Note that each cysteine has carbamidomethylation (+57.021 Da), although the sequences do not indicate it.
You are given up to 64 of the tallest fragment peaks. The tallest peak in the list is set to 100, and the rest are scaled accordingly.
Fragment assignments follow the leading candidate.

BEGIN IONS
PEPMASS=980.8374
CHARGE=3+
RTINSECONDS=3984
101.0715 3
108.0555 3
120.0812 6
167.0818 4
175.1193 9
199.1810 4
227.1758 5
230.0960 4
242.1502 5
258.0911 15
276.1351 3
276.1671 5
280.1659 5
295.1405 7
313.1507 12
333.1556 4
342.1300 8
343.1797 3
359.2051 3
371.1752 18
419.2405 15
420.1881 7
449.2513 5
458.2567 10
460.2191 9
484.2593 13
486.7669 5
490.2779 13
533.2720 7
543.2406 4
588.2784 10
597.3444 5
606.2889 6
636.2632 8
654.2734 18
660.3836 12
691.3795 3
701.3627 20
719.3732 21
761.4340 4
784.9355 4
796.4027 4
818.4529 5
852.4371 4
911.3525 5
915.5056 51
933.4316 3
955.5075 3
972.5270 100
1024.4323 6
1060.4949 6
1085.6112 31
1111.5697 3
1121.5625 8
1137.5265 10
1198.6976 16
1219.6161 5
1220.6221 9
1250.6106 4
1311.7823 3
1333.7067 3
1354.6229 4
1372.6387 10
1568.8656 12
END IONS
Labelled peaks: imm Q 101.07 | imm F 120.08 | y1+ 175.12 | internal IL-CO 199.18 | internal IL 227.18 | internal PC-CO 230.10 | internal QL 242.15 | internal PC 258.09 | internal FQ 276.14 | b4-H2O+ 313.15 | internal GFQ 333.16 | internal PED 342.13 | internal PCI 371.18 | y3+ 419.24 | internal SGFQ 420.19 | y9-H2O++ 449.25 | y9++ 458.26 | b5-H2O+ 460.22 | internal PCIL 484.26 | y10++ 486.77 | y4+ 490.28 | b6-H2O+ 588.28 | internal PCILI 597.34 | b6+ 606.29 | internal PEDPSQ 654.27 | y6+ 660.38 | a7+ 691.38 | b7-H2O+ 701.36 | b7+ 719.37 | y7+ 761.43 | y15++ 784.94 | y8+ 818.45 | y9+ 915.51 | y10-NH3+ 955.51 | y10+ 972.53 | b10+ 1060.49 | y11+ 1085.61 | y21++ 1111.57 | y12+ 1198.70 | y13+ 1311.78 | b13-H2O+ 1354.62 | b13+ 1372.64 | y15+ 1568.87
Best hit: SVSGFQLPEDPSQPCILIGPGTGIAPFR
Probability: 99%
Modifications: only the fixed ones
Chemical formula: C132H206N34O40S
Monoisotopic mass: 2939.4851 Da
Mass error: +1.8 ppm
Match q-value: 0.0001
From protein: Nitric oxide synthase, inducible (Nos2, P29477)
Location: 957-984
Taxon: Mus musculus
Precursor neutral mass: 2939.490 Da
Residues whose order the peaks leave open: S1-Q6, P8-D10, P11-Q13, P14-C15, G23-I24, P26-F27

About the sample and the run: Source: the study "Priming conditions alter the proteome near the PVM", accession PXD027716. Sample origin: Mus musculus. Methanol-fixed infected cells (2 h post-infection) stained for GBP2 and T. gondii; AutoSTOMP 2-photon photo-biotinylation of target regions; urea/SDS lysis, streptavidin bead enrichment, SDS elution, trypsin digestion; label-free LC-MS/MS on Q Exactive HF. Sample details: strain: T. gondii ME49 expressing GFP and luciferase; material: bone marrow-derived dendritic cells; treatment: Toxoplasma gondii infection; time: 2 h post-infection. Proteins were cut into peptides with trypsin. Spectra were acquired by HCD fragmentation; the instrument was Q Exactive HF.